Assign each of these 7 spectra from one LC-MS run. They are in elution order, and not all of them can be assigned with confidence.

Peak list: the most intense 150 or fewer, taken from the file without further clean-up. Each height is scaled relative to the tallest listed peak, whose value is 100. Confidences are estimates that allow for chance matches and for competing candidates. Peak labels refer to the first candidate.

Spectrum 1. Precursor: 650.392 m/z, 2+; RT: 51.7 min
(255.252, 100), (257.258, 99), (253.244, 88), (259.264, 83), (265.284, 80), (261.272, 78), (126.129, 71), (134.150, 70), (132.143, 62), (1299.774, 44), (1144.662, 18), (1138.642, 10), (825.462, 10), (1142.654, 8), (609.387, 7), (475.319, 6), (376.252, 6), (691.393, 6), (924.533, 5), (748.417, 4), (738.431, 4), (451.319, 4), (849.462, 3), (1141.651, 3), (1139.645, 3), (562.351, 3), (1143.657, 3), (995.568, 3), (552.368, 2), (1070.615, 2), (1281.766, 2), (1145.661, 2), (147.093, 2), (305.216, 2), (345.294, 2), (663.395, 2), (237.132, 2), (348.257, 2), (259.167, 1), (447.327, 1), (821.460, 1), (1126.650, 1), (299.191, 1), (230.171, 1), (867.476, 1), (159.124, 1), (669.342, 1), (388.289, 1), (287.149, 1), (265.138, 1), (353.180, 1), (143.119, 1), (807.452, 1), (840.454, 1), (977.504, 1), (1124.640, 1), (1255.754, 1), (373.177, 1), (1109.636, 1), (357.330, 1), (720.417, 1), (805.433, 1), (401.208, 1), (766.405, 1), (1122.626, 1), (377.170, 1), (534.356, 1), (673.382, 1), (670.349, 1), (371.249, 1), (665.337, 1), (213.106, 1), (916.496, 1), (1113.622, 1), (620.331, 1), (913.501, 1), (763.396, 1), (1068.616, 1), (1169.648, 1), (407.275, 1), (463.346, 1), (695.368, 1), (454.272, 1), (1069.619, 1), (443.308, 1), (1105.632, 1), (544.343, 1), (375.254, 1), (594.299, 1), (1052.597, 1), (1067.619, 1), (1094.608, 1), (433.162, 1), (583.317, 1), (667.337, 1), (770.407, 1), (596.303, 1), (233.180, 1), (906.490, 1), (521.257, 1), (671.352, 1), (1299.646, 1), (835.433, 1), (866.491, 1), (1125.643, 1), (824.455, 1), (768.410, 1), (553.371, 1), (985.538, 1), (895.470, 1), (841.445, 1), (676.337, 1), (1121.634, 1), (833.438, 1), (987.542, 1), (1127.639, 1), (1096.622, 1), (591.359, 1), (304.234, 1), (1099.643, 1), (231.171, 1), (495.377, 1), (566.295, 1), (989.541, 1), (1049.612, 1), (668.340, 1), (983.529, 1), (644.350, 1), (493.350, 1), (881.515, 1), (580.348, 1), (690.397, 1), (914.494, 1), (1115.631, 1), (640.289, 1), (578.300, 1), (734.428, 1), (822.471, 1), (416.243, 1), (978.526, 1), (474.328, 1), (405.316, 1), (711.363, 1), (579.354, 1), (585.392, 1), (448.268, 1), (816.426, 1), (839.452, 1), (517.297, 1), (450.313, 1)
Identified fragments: 126.129 (reporter ion), 134.150 (reporter ion), 132.143 (reporter ion), 1299.774 (p), 825.462 (y(5)), 609.387 (y(3)), 475.319 (b(2)), 376.252 (b(1)), 691.393 (b(4)), 924.533 (y(6)), 748.417 (b(5)), 738.431 (y(4)), 451.319 (y(1)), 849.462 (b(6)), 562.351 (b(3)), 552.368 (y(2)), 305.216 (intact tag), 663.395 (a(4)), 348.257 (a(1)), 447.327 (a(2)), 807.452 (y(5)-H2O), 720.417 (y(4)-H2O), 534.356 (a(3)), 673.382 (b(4)-H2O), 544.343 (b(3)-H2O), 553.371 (y(2)+i)
Peptide matches:
1. (+304.21)-AVSEGTK(+304.21), probable

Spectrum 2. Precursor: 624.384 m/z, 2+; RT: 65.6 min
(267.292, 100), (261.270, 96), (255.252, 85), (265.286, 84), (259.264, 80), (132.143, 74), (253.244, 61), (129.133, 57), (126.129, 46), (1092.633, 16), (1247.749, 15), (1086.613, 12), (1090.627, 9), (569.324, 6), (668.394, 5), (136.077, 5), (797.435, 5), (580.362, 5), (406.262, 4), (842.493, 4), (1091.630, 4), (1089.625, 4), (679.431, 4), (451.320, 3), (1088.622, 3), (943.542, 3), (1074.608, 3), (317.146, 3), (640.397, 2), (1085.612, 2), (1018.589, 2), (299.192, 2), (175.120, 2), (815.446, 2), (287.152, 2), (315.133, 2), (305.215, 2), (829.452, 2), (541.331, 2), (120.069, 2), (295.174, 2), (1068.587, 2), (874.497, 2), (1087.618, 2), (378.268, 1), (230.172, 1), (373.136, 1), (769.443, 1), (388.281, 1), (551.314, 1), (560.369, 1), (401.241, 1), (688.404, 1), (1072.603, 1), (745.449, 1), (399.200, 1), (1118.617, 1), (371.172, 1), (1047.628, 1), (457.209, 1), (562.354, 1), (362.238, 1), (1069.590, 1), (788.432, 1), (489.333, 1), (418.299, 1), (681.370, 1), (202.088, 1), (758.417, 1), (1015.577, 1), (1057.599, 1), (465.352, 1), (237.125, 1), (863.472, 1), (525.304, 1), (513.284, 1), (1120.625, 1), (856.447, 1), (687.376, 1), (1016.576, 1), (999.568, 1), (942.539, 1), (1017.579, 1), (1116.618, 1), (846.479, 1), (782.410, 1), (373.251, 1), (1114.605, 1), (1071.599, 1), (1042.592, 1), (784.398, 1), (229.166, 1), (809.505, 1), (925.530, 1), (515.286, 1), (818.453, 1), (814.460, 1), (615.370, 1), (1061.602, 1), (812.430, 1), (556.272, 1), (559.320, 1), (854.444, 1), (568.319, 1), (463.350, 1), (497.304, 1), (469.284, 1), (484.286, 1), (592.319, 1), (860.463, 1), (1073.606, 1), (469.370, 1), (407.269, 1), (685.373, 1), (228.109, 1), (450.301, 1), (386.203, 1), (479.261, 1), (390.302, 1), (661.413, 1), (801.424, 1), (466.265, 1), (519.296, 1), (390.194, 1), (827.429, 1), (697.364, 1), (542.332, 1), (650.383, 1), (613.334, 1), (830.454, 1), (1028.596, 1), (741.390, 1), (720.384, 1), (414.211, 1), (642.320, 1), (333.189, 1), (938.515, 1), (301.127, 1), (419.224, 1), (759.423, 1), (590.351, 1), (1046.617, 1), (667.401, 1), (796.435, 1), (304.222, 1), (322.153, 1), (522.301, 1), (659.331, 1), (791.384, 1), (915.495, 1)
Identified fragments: -
Peptide matches: none found

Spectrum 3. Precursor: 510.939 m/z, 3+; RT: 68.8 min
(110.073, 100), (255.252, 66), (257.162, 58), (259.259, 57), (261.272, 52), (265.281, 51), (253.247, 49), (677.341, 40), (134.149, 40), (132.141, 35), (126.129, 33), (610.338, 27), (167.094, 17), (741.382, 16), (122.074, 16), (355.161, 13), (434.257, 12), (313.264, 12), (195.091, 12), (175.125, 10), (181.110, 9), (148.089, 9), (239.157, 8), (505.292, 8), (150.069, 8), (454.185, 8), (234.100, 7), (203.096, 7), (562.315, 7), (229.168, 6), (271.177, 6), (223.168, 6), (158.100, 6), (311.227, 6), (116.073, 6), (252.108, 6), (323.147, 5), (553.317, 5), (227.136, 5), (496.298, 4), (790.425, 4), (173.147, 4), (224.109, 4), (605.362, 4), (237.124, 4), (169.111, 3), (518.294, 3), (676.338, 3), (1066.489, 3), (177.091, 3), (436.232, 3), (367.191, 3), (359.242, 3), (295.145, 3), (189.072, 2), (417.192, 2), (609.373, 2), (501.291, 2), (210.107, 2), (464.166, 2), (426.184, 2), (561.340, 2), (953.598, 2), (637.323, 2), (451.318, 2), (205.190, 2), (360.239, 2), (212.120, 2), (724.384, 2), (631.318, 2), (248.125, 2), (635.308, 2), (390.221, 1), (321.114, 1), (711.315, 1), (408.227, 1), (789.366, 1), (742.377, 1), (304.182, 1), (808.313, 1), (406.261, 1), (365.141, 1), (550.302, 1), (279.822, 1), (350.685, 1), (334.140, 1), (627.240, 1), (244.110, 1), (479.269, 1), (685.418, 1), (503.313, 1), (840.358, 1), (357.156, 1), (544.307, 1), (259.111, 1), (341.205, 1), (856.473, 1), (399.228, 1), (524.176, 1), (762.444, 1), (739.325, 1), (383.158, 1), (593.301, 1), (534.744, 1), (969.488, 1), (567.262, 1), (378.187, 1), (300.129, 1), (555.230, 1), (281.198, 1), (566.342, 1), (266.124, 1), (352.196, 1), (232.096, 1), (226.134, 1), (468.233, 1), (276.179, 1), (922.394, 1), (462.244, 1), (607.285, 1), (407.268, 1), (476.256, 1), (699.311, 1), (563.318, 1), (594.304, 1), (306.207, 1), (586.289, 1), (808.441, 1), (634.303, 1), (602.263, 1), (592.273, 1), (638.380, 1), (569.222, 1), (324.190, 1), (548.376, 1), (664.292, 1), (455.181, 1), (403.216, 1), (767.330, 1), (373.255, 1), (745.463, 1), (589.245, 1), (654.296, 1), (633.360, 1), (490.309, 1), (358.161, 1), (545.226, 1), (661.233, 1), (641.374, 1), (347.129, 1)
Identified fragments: 110.073 (imm H), 677.341 (b(4)), 134.149 (reporter ion), 132.141 (reporter ion), 126.129 (reporter ion), 610.338 (y(6)), 741.382 (y(7)), 434.257 (b(1)), 505.292 (b(2)), 562.315 (b(3)), 271.177 (y(2)-NH3), 252.108 (GGH internal), 323.147 (GGHA internal), 553.317 (y(5)), 496.298 (y(4)), 790.425 (b(5)), 359.242 (y(3)), 406.261 (a(1)), 479.269 (y(4)-NH3), 544.307 (b(3)-H2O), 969.488 (y(9)), 266.124 (GHA internal), 407.268 (a(1)+i), 563.318 (b(3)+i)
Peptide matches:
1. (+304.21)-EAGDIMGGHAIR, secure

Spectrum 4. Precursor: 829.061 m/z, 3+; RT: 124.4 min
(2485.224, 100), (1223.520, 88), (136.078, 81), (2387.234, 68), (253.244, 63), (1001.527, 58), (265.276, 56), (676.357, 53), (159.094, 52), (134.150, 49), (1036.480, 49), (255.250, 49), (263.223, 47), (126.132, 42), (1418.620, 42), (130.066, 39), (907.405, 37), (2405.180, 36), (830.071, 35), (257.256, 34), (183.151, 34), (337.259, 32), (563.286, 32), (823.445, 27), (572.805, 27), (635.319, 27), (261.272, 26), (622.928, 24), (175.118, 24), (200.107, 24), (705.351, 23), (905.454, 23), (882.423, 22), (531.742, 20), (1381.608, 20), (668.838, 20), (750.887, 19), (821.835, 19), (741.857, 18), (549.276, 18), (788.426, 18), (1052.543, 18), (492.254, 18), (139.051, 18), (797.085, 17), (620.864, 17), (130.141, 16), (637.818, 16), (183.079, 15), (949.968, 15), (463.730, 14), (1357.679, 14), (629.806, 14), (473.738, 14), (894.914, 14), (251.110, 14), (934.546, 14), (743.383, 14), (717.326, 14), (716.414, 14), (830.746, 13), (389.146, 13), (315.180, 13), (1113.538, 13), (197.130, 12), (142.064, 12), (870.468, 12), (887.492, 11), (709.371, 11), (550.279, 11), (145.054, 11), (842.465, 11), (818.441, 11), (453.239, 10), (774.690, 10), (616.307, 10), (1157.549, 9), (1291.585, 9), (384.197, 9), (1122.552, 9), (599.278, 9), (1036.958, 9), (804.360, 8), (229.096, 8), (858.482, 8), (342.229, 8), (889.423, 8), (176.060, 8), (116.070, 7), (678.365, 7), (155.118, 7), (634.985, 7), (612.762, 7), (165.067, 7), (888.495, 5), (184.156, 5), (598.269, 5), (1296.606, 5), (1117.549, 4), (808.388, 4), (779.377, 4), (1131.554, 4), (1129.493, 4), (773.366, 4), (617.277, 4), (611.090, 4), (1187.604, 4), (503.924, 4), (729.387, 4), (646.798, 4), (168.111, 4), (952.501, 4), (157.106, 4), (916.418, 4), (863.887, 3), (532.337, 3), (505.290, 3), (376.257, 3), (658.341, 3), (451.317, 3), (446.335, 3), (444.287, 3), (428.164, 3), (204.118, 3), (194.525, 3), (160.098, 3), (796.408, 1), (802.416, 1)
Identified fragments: 1001.527 (b(7)), 676.357 (b(4)), 159.094 (imm W), 134.150 (reporter ion), 1036.480 (y(9)), 126.132 (reporter ion), 175.118 (y(1)), 905.454 (y(8)), 130.141 (reporter ion), 894.914 (y(16)-H2O^2), 808.388 (y(7)), 1187.604 (b(8)), 505.290 (b(2)), 376.257 (b(1)), 658.341 (b(4)-H2O), 160.098 (imm W+i)
Peptide matches:
1. (+304.21)-AENGPIDWSGDMPVSC(+57.02)SLSR isolated at M+3, favoured

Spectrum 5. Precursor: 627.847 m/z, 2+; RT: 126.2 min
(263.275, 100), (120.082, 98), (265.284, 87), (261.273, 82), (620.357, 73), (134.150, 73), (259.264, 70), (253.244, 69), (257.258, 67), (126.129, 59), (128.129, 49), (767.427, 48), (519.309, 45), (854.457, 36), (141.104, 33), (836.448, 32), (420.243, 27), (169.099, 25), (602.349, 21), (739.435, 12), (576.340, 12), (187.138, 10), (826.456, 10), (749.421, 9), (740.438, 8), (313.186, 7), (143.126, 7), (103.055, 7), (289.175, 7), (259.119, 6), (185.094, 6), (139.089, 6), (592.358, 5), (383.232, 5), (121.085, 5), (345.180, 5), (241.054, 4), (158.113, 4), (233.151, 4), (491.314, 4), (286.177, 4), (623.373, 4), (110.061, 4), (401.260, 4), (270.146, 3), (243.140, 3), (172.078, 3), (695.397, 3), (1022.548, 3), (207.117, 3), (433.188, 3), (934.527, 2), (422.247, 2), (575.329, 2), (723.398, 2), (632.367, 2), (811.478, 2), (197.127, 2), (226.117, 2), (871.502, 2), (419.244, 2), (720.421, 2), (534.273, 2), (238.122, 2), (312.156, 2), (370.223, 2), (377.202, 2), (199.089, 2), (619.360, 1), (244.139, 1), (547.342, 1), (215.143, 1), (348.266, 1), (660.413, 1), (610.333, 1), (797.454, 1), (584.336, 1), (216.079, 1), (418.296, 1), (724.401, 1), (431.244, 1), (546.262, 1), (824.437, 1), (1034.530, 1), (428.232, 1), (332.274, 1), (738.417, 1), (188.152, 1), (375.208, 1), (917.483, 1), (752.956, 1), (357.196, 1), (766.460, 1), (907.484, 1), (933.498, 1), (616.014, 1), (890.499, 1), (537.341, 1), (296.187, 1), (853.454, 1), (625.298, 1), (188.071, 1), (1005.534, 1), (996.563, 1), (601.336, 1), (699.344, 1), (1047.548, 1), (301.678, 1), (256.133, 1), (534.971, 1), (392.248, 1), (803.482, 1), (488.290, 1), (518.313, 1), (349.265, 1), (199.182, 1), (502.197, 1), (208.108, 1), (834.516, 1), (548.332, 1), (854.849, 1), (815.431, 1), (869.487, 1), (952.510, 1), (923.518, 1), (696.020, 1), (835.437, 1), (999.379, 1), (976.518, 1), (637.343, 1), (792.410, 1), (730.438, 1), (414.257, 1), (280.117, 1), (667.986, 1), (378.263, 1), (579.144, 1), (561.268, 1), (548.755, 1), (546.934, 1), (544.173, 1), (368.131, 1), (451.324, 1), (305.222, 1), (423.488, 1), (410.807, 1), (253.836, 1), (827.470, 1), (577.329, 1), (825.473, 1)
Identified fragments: 120.082 (imm F), 620.357 (b(3)), 134.150 (reporter ion), 126.129 (reporter ion), 128.129 (reporter ion), 767.427 (b(4)), 519.309 (b(2)), 854.457 (b(5)), 836.448 (b(5)-H2O), 420.243 (b(1)), 602.349 (b(3)-H2O), 739.435 (a(4)), 749.421 (b(4)-H2O), 740.438 (a(4)+i), 592.358 (a(3)), 383.232 (y(4)-H2O), 121.085 (imm F+i), 233.151 (y(2)), 491.314 (a(2)), 286.177 (y(3)-H2O), 270.146 (PAT internal), 1022.548 (b(7)), 933.498 (b(6)-H2O), 392.248 (a(1))
Peptide matches:
1. (+304.21)-DVTFSPATI, secure

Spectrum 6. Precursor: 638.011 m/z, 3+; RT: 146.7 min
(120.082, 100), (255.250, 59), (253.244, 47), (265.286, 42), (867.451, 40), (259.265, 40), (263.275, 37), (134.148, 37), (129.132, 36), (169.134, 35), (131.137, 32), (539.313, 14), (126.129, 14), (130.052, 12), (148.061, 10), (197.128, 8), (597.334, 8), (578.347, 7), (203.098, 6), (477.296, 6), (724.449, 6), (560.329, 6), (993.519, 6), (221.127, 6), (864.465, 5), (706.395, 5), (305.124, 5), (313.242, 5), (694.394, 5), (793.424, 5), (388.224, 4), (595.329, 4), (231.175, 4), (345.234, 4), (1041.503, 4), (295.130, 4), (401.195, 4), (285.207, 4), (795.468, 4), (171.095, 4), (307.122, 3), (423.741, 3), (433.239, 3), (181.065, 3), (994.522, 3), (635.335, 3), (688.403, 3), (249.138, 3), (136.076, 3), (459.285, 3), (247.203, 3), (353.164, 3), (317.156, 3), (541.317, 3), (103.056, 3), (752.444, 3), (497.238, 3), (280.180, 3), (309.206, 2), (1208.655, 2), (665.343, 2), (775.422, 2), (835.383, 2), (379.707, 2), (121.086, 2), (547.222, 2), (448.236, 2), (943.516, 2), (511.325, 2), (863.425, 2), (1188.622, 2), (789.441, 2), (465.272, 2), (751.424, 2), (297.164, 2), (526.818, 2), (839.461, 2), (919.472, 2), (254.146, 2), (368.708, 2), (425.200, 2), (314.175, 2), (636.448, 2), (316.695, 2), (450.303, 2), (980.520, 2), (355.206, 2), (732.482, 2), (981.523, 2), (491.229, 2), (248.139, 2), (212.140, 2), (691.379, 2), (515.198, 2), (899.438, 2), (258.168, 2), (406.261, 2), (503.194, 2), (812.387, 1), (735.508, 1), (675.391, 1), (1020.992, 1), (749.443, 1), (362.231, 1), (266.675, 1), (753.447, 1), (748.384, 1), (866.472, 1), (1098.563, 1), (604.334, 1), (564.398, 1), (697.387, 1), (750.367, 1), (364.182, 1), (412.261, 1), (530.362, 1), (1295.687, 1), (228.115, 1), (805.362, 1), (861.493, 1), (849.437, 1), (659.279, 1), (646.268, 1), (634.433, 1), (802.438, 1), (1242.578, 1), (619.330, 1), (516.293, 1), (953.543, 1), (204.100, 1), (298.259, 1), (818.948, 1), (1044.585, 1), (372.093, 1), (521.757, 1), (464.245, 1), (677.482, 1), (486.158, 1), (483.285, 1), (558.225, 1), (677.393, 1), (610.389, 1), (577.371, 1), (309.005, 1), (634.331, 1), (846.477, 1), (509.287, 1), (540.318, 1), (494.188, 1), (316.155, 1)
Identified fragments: 120.082 (imm F), 134.148 (reporter ion), 129.132 (reporter ion), 131.137 (reporter ion), 126.129 (reporter ion), 148.061 (y(1)), 578.347 (b(3)), 477.296 (b(2)), 560.329 (b(3)-H2O), 993.519 (b(7)), 864.465 (b(6)), 706.395 (b(4)), 793.424 (b(5)), 295.130 (y(2)), 994.522 (b(7)+i), 688.403 (b(4)-H2O), 459.285 (b(2)-H2O), 775.422 (b(5)-H2O), 121.086 (imm F+i), 1188.622 (y(11)-H2O), 406.261 (b(1)), 846.477 (b(6)-H2O)
Peptide matches:
1. (+304.21)-TATQSAEITIPVTFE, favoured

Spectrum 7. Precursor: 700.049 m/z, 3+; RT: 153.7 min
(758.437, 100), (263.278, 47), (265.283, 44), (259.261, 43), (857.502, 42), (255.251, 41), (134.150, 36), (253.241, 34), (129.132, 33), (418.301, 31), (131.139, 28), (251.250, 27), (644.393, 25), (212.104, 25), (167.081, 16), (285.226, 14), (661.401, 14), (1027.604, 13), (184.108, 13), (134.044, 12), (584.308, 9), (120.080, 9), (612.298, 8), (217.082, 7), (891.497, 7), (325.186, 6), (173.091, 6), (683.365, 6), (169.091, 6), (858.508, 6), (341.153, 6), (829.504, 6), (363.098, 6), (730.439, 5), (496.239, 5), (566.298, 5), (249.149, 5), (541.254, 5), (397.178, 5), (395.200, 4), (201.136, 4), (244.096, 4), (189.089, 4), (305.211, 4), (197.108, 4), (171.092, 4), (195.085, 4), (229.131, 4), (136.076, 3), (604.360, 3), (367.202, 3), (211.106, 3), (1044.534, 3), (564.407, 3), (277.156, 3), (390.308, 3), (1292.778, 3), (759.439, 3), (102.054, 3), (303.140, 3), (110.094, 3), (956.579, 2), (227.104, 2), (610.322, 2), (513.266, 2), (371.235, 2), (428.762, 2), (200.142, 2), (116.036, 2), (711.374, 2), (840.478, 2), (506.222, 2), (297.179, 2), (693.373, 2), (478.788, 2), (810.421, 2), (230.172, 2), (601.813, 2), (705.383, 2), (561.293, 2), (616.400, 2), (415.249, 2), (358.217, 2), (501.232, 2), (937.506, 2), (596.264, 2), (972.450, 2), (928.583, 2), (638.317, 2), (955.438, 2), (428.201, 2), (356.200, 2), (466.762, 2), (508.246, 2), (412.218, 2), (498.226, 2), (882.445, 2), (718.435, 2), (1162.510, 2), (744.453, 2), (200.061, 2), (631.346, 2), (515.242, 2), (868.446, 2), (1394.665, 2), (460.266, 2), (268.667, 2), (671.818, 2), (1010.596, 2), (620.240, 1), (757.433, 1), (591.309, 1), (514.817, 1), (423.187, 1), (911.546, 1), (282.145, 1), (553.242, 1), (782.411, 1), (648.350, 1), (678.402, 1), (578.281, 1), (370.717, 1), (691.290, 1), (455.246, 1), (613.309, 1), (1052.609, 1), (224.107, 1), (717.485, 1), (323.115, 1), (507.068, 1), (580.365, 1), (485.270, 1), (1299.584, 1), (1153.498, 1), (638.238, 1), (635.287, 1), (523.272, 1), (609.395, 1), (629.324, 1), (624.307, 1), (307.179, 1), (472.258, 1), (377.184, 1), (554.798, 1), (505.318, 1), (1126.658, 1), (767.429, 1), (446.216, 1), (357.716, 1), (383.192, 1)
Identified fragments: 758.437 (b(4)), 857.502 (b(5)), 134.150 (reporter ion), 129.132 (reporter ion), 418.301 (b(1)), 131.139 (reporter ion), 644.393 (b(3)), 1027.604 (b(7)), 612.298 (PNLSEA internal), 325.186 (PNL internal), 858.508 (b(5)+i), 829.504 (a(5)), 730.439 (a(4)), 244.096 (y(2)-H2O), 390.308 (a(1)), 759.439 (b(4)+i), 102.054 (imm E), 956.579 (b(6)), 610.322 (PENVVA internal), 116.036 (y(1)-H2O), 840.478 (b(5)-NH3), 616.400 (a(3)), 972.450 (y(9)), 928.583 (a(6)), 955.438 (y(9)-NH3), 412.218 (PNLS internal), 1010.596 (b(7)-NH3), 1126.658 (b(8))
Peptide matches:
1. (+304.21)-LPENVVAVPNLSEAVQD, favoured

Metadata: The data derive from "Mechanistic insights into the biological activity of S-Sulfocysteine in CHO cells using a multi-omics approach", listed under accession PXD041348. Derived from Cricetulus griseus. The sample: run type: fraction series; strain: CHO-K1 GS; material: cells; extract: tryptic peptides, high pH reversed-phase fraction; fraction: fraction 2. Digestion was done with trypsin. The instrument used was timsTOF Pro.